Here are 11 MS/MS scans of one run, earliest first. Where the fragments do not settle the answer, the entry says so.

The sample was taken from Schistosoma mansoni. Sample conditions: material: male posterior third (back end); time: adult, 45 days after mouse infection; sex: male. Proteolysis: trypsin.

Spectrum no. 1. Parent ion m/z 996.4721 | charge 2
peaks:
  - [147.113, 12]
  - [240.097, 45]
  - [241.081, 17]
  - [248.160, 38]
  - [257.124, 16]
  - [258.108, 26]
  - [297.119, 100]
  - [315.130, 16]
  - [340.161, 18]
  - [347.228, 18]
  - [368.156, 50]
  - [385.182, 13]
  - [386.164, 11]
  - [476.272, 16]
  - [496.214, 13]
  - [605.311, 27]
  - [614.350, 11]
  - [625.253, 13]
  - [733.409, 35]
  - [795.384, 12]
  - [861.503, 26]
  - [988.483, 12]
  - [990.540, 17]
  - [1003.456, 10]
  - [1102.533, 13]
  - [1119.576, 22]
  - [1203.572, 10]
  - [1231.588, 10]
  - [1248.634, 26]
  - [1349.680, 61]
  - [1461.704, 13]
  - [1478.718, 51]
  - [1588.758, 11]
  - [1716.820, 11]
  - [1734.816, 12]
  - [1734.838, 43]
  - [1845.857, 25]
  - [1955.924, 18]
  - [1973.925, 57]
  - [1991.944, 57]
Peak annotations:
ion	m/z
y1	147.11
b2-H2O	240.10
b2-NH3	241.08
y2	248.16
internal QGA	257.12
b2	258.11
b3-H2O	297.12
b3	315.13
y3	347.23
b4-H2O	368.16
internal QGAQ	385.18
b4	386.16
y4	476.27
b5-H2O	496.21
y5	605.31
b6-H2O	625.25
y6	733.41
y13-NH3++	795.38
y7	861.50
y8	990.54
y9	1119.58
y10	1248.63
y11	1349.68
y12-NH3	1461.70
y12	1478.72
y13-H2O	1588.76
y15-H2O	1716.82
y15	1734.84
precursor	1991.94
Call: EQGAQETEEEKKEEVTK
Confidence: almost certain, 99%
Modifications: none
Molecular formula: C81H134N22O36
Share of listed intensity explained: 81%
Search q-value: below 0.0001

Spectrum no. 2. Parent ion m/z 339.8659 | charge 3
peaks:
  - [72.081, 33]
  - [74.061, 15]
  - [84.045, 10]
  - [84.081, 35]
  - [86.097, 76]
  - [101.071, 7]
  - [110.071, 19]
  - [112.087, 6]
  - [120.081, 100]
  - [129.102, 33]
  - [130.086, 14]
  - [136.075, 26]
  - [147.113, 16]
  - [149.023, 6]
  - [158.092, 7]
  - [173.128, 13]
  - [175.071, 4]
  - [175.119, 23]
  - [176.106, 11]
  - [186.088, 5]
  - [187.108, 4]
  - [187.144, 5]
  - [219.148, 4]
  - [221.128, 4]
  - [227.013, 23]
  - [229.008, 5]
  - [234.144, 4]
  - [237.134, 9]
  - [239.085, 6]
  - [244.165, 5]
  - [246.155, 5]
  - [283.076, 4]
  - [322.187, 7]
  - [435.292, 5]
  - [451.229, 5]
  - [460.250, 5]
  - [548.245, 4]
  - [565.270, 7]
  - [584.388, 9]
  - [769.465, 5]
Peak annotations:
ion	m/z
y1++	74.06
imm Q-NH3	84.05
imm K-NH3	84.08
imm L/I	86.10
imm Q	101.07
imm R-NH3	112.09
imm F	120.08
y1-H2O	129.10
y1-NH3	130.09
y1	147.11
internal GQ-CO	158.09
internal GQ	186.09
a2	221.13
y5	584.39
y7	769.47
Call: FTGQLRPAK
Confidence: highly likely, 90%
Modifications: none
Molecular formula: C46H76N14O12
Share of listed intensity explained: 58%
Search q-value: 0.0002

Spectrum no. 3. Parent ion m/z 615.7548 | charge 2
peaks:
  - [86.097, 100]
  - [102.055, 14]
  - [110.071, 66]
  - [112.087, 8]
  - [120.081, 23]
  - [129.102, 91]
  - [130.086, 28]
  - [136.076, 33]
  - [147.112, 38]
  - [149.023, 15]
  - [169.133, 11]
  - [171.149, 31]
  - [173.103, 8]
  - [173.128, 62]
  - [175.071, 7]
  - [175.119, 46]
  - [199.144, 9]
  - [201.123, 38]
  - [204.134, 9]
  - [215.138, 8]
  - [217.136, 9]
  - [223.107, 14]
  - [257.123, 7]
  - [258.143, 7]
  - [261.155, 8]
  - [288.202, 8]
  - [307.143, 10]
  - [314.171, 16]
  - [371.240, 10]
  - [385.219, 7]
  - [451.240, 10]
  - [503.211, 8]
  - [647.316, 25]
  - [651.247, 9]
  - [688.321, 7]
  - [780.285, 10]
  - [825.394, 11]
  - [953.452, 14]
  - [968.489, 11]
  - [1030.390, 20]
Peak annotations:
ion	m/z
imm L/I	86.10
imm E	102.06
imm R-NH3	112.09
imm Y	136.08
a2	173.13
y1	175.12
b2	201.12
y5	651.25
y6	780.29
y8	1030.39
Call: SISYEC(+57.02)SNDR
Confidence: highly likely, 90%
Modifications: carbamidomethylation on C6
Molecular formula: C48H75N15O21S
Share of listed intensity explained: 39%
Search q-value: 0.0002

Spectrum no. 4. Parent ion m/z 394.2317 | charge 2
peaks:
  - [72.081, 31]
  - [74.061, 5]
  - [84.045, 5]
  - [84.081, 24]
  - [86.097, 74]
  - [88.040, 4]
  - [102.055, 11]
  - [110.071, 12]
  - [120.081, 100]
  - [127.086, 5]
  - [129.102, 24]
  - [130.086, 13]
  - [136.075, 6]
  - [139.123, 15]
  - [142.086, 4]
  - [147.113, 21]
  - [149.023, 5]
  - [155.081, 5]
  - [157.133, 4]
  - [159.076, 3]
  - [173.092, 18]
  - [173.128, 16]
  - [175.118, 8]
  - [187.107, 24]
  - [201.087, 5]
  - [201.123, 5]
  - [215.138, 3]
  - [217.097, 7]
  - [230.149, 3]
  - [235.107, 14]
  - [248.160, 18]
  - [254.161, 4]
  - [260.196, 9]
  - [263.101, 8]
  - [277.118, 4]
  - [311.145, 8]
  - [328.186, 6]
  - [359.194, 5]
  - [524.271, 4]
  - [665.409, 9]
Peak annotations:
ion	m/z
imm V	72.08
imm E-H2O	84.05
imm K-NH3	84.08
imm L/I	86.10
imm D	88.04
imm E	102.06
y1-H2O	129.10
y1-NH3	130.09
y1	147.11
a2	173.09
b2	201.09
y2	260.20
internal IDV	328.19
Call: AEIDVLK
Confidence: more likely than not, 75%

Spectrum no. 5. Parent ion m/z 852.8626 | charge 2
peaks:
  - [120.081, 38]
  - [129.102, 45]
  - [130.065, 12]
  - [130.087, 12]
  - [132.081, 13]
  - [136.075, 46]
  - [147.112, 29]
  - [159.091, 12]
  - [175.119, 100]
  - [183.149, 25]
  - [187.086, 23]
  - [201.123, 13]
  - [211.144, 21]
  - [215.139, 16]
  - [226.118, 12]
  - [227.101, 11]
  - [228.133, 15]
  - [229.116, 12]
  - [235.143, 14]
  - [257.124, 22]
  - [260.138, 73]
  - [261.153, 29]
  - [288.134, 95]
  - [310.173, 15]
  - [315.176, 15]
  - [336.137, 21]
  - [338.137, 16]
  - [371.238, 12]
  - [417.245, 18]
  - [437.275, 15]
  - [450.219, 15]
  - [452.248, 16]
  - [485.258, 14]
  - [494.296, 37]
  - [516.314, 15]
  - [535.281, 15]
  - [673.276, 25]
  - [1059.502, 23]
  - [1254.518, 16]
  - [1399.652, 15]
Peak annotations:
ion	m/z
y1-H2O	129.10
y1-NH3	130.09
imm Y	136.08
y1	147.11
imm W	159.09
a2	260.14
b2	288.13
y2	310.17
y4	452.25
Call: TWVEC(+57.02)SDEVM(+15.99)AAYK
Confidence: highly likely, 90%
Modifications: carbamidomethylation on C5 and oxidation on M10
Molecular formula: C73H109N17O26S2
Share of listed intensity explained: 35%
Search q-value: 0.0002

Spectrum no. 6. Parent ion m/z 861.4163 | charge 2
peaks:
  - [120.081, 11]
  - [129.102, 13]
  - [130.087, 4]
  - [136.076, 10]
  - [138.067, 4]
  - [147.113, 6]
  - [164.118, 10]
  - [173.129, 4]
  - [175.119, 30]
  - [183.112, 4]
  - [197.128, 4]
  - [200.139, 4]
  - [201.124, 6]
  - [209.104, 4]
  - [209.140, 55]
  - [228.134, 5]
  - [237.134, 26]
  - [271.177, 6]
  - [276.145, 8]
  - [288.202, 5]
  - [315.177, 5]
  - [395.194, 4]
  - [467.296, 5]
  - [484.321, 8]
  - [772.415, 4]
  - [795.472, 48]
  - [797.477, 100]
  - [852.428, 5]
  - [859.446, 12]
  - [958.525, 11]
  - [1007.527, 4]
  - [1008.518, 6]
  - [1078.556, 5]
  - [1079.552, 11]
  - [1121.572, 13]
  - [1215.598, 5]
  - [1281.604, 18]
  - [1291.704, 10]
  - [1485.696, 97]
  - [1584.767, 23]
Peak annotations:
ion	m/z
imm F	120.08
imm Y	136.08
y1	175.12
internal PV	197.13
a2	209.14
b2	237.13
y2-NH3	271.18
b3-H2O	276.15
y2	288.20
y4-NH3	467.30
y4	484.32
y6	772.42
y7	859.45
y9	1121.57
y10	1281.60
y12	1485.70
y13	1584.77
Call: HVGFC(+57.02)YVSC(+57.02)QPVIR
Confidence: almost certain, 99%
Modifications: carbamidomethylation on C5 and carbamidomethylation on C9
Molecular formula: C76H116N22O20S2
Share of listed intensity explained: 55%
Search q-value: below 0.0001

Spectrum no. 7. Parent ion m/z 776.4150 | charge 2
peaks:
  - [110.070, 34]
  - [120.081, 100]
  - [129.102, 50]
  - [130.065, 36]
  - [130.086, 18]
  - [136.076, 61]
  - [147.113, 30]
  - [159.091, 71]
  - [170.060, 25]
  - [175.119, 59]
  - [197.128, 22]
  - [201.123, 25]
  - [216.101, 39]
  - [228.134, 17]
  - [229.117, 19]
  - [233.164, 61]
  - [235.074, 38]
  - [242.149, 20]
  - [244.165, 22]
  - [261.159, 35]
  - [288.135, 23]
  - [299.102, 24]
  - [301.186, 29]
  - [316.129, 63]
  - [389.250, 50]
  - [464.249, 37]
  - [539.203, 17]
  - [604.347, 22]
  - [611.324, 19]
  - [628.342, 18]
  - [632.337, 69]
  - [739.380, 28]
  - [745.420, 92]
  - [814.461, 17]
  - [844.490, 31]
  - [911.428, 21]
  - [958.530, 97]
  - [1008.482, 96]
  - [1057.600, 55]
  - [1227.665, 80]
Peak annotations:
ion	m/z
imm F	120.08
y1	175.12
a2	233.16
internal LGA	242.15
b2	261.16
y3	389.25
y6	632.34
y7	745.42
y8	844.49
y9	958.53
y10	1057.60
y12-CH4SO	1227.67
Call: FISM(+15.99)VNVLGADTLR
Confidence: almost certain, 99%
Modifications: oxidation on M4
Molecular formula: C68H114N18O21S
Share of listed intensity explained: 45%
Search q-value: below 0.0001
Likely co-fragmented peptide: WELNPGDGAFYGPK, charge 2, m/z 775.87; its peaks: y1 147.11, y2 244.17, y3 301.19, b2 316.13, y4 464.25, y7 739.38, y9 911.43, y10 1008.48

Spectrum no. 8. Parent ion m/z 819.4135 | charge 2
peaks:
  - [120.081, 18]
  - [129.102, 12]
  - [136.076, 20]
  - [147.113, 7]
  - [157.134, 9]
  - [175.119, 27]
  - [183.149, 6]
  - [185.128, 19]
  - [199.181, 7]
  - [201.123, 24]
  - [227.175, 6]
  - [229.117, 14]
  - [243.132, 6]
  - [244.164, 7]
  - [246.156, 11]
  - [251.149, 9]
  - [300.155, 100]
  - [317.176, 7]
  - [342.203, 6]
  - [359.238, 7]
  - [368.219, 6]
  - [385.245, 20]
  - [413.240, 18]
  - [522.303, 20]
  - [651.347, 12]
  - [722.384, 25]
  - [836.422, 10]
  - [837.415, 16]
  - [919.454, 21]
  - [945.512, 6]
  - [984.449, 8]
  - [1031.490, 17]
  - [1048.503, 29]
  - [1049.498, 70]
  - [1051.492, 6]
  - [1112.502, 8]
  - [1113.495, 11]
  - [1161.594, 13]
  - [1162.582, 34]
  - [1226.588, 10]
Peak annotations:
ion	m/z
imm Y	136.08
a2	157.13
y1	175.12
b2	185.13
internal LI-CO	199.18
internal DL-CO	201.12
internal LI	227.18
internal DL	229.12
internal IE	243.13
y2	246.16
b3	300.16
internal DLI	342.20
y3	359.24
a4	385.25
b4	413.24
y4	522.30
y5	651.35
y6	722.38
y7	836.42
y9-CH4SO	1048.50
y9	1112.50
y10-CH4SO	1161.59
Call: LADLIEM(+15.99)NAEYIAR
Confidence: almost certain, 99%
Modifications: oxidation on M7
Molecular formula: C71H116N18O24S
Share of listed intensity explained: 60%
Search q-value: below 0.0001

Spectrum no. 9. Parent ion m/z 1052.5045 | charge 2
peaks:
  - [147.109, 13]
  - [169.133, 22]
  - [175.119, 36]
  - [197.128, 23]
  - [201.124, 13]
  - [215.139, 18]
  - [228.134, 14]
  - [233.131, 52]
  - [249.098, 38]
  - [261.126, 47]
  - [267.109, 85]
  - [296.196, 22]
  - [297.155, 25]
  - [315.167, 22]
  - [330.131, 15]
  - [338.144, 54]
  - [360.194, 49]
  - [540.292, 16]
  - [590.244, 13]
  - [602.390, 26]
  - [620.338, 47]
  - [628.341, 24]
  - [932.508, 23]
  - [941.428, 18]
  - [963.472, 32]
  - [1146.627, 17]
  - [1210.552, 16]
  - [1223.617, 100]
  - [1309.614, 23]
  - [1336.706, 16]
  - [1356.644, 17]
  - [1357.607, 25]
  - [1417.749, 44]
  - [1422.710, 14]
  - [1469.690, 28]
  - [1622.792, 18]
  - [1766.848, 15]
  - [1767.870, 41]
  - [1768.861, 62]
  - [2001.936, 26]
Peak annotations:
ion	m/z
y1	175.12
b2-H2O	249.10
b2	267.11
b3	338.14
y6	620.34
y9	963.47
y13	1469.69
y16	1766.85
Call: EHAPSIIFMDEVDSIGSTR
Confidence: highly likely, 90%
Modifications: none
Molecular formula: C90H142N24O32S
Share of listed intensity explained: 28%
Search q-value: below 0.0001

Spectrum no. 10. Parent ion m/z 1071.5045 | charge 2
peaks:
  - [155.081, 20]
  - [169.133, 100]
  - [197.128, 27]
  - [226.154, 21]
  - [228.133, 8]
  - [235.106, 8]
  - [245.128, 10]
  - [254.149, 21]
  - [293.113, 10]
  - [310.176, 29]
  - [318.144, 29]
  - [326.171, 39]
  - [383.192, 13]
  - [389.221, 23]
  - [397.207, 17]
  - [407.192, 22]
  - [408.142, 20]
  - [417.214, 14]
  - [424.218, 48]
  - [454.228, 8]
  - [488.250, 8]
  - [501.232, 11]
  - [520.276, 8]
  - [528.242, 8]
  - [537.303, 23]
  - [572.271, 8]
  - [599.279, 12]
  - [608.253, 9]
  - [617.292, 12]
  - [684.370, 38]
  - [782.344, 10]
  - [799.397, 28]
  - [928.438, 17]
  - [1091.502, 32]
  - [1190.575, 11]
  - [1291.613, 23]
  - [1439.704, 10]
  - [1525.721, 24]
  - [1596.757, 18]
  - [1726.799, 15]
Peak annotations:
ion	m/z
internal GP	155.08
internal PV-CO	169.13
internal PV	197.13
internal LN	228.13
internal SF	235.11
internal GPV	254.15
internal YE	293.11
y2	310.18
b3	318.14
internal PVE	326.17
internal GPVE	383.19
internal PVEA	397.21
y3-NH3	407.19
internal YED	408.14
b4	417.21
y3	424.22
y4-NH3	520.28
b5-H2O	528.24
y4	537.30
b6-H2O	599.28
b6	617.29
y5	684.37
y6	799.40
y7	928.44
y8	1091.50
y9	1190.58
y10	1291.61
y12	1525.72
y13	1596.76
Call: YGPVEASFTVYEDFLNYK
Confidence: almost certain, 99%
Modifications: none
Molecular formula: C102H140N20O31
Share of listed intensity explained: 83%
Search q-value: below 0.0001

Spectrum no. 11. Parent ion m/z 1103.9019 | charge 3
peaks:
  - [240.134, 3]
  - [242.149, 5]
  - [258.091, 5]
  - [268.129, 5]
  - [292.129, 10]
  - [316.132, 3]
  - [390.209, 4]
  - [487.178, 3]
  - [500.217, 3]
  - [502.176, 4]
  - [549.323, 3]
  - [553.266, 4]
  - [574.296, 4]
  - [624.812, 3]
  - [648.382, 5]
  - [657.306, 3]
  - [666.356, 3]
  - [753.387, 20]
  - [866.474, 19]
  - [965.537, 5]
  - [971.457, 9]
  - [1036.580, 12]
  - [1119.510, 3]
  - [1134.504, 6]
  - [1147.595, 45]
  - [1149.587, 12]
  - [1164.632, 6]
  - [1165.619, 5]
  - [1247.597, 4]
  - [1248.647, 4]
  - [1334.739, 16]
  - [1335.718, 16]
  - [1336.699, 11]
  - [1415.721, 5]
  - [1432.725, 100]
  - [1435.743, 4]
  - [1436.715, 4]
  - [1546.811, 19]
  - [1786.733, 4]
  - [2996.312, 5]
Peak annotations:
ion	m/z
b3-H2O	240.13
internal LQ	242.15
internal PC(+57.02)	258.09
internal YQ	292.13
internal QQDD	487.18
internal PC(+57.02)LE	500.22
y4	549.32
y9++	574.30
y10++	624.81
y5	648.38
b9	971.46
b10	1134.50
y9	1147.60
b11	1247.60
y10	1248.65
y12-NH3	1415.72
y12	1432.73
Call: GSLQQDDLNYLYQLLLPSTPC(+57.02)LEVFINR
Confidence: highly likely, 90%
Modifications: carbamidomethylation on C21
Molecular formula: C149H233N37O46S
Share of listed intensity explained: 54%
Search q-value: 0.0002